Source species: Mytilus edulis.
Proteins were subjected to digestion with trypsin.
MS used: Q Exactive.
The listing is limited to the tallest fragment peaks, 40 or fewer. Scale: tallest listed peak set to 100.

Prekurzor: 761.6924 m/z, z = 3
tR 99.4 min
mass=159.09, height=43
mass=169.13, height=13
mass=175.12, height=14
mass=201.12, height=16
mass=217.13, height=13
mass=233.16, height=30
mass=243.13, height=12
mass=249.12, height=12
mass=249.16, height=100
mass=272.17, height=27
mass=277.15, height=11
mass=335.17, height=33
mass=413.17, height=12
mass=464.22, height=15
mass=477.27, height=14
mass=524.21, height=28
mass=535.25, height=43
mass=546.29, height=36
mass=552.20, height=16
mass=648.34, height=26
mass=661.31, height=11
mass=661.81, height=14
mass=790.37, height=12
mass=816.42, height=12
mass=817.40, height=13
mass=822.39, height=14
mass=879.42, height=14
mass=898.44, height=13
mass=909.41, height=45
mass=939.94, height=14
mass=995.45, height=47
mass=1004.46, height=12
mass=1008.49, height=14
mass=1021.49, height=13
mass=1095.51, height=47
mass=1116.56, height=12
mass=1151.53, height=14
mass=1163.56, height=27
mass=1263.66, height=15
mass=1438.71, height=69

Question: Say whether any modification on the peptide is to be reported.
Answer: Yes, this peptide carries propionamide on C14.

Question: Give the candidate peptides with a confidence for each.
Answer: YLQSTDHPFVSVSC[Propionamide]LAEGMK (90%)

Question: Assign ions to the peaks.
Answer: 249.16 -> a_2, 277.15 -> b_2, 335.17 -> y_3, 464.22 -> y_4, 535.25 -> y_5, 648.34 -> y_6, 822.39 -> y_7, 909.41 -> y_8, 939.94 -> y_17++, 995.45 -> y_18-NH3++, 1008.49 -> y_9, 1095.51 -> y_10, 1438.71 -> y_13

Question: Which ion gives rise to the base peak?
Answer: m/z 249.16 is labelled a_2, which refers to the first 2 residues (YL), charge 1+, minus CO.

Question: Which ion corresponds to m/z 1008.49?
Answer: The m/z 1008.49 peak is y_9, meaning the last 9 residues (VSCLAEGMK), charge 1+.